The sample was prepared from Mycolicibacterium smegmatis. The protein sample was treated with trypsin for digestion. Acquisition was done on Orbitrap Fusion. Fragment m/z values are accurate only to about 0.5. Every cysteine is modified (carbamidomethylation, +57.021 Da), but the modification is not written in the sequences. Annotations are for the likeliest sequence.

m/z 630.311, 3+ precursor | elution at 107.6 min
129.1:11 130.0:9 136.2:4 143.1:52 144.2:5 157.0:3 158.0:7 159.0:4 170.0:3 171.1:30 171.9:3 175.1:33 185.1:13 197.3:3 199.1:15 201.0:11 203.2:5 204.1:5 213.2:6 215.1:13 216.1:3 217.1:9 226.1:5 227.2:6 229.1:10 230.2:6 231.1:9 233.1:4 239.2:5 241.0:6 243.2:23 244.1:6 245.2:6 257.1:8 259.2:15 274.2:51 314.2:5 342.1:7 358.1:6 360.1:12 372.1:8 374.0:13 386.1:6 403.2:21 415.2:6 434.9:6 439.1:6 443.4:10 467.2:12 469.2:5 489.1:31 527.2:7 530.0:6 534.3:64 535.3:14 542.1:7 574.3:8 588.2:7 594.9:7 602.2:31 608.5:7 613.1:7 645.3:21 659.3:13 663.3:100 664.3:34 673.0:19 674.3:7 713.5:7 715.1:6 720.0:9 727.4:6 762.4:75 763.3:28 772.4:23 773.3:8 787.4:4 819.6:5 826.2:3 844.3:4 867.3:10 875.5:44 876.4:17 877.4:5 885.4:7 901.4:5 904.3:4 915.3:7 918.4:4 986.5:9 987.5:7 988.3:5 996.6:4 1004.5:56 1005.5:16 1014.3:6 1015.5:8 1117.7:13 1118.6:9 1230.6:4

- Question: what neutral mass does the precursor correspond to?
  (m/z − 1.00728) × 3 = 1887.911 Da.

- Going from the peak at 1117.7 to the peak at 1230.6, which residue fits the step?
  The spacing of 112.9 matches leucine or isoleucine (L/I), whose residue mass is 113.1.

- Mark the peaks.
  175.1: y1 +R, 274.2: y2 +V, 403.2: y3 +E, 534.3: y4 +M, 663.3: y5 +E, 762.4: y6 +V, 875.5: y7 +L, 1004.5: y8 +E, 1117.7: y9 +I, 1230.6: y10 +L, 171.1: b2 +AV, 659.3: b6, 772.4: b7 +L, 885.4: b8 +I, 443.4: b8^2+, 645.3: y5-H2O, 143.1: a2, 535.3: y4 isotope, 664.3: y5 isotope, 763.3: y6 isotope, 773.3: b7 isotope, 876.4: y7 isotope, 1005.5: y8 isotope, 1118.6: y9 isotope

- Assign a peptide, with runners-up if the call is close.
  AVDDEELIELVEMEVR (confidence 99%)

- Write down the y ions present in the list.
  y1, y2, y3, y4, y5, y6, y7, y8, y9 and y10.

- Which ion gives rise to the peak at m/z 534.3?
  The annotation at m/z 534.3 is y4, which stands for the last 4 residues (MEVR), charge 1+.

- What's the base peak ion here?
  What appears at m/z 663.3 is y5, namely the last 5 residues (EMEVR), charge 1+.

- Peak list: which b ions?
  b2, b6, b7 and b8.